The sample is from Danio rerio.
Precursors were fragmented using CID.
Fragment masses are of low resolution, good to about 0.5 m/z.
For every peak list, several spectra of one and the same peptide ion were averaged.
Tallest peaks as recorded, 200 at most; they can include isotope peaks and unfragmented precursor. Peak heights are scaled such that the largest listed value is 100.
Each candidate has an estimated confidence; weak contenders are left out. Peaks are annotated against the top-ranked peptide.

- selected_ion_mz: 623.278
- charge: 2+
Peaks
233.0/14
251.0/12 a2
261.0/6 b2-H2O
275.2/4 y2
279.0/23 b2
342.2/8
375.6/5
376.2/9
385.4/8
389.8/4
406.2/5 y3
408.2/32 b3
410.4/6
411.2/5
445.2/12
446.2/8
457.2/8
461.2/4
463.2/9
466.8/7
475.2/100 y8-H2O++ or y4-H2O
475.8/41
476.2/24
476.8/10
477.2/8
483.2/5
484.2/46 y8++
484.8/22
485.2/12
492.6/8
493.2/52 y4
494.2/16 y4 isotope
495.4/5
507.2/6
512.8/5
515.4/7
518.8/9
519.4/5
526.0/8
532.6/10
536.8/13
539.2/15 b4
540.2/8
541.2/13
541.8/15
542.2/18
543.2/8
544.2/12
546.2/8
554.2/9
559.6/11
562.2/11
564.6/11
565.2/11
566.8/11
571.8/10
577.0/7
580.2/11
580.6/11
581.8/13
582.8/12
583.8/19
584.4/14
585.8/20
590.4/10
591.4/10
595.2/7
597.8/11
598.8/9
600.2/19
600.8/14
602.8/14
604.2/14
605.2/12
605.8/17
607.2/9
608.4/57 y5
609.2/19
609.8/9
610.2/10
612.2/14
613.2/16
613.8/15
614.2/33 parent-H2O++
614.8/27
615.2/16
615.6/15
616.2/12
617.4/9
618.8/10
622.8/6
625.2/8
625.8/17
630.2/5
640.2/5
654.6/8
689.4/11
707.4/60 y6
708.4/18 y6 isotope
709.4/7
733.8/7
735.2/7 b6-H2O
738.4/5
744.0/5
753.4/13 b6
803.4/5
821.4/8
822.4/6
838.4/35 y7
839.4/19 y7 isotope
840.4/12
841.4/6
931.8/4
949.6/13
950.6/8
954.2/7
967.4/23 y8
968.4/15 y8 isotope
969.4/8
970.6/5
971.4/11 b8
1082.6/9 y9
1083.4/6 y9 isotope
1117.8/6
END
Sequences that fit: {"YDEMVDSMKK": "99%"}
Calculated mass: 1244.5417 Da
Matched intensity: 37%
Bond coverage: 8 of 9
Residues the ladder does not order: none